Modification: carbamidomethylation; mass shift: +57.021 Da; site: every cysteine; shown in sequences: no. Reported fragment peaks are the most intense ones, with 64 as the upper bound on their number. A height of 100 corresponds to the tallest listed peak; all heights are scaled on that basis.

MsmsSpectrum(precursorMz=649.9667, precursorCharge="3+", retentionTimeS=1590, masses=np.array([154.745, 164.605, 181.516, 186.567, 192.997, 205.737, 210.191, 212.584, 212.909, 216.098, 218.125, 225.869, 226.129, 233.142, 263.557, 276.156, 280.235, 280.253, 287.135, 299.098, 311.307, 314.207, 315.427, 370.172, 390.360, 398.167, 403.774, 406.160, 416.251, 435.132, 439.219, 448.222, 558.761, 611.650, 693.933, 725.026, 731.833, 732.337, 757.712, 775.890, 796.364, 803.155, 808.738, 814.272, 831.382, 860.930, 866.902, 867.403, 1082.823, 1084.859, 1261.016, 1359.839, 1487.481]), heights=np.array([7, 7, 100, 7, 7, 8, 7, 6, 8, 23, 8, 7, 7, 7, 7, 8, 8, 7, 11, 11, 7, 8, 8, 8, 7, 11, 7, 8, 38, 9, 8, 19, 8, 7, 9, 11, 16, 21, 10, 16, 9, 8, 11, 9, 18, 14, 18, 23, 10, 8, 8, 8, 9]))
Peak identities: 276.156 [y(2)]; 439.219 [y(3)]; 731.833 [y(13)++]; 831.382 [y(15)++]; 866.902 [y(16)++]; 216.098 [b(2)]; 287.135 [b(3)]; 732.337 [y(13)++ iso1]; 867.403 [y(16)++ iso1]
Matches:
- TNAAQAEGNVHDMVAYEK, 90%
Modifications: none
Molecular formula: C81H126N24O30S
Precursor error: -0.5 ppm
Share of listed intensity explained: 23%
Cleavages seen: 5 of 17
Order not shown by the fragments: T1-N2, A4-Q5, A6-A15, E17-K18

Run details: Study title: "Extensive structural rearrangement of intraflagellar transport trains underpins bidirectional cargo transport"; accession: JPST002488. Species of origin: Chlamydomonas reinhardtii. Sample conditions: strain: CC-4422 (dhc1b-3, mt+); genotype: dhc1b-3 temperature-sensitive dynein-2 heavy chain mutant; material: cilia; treatment: 34 °C for 10 hours, in situ DSSO cross-linking; medium: Tris-acetate-phosphate (TAP); extract: DSSO cross-linked peptides, size exclusion chromatography fraction; fraction: SEC C4. Peptides were generated by digestion with trypsin. The measurements were made on Orbitrap Eclipse.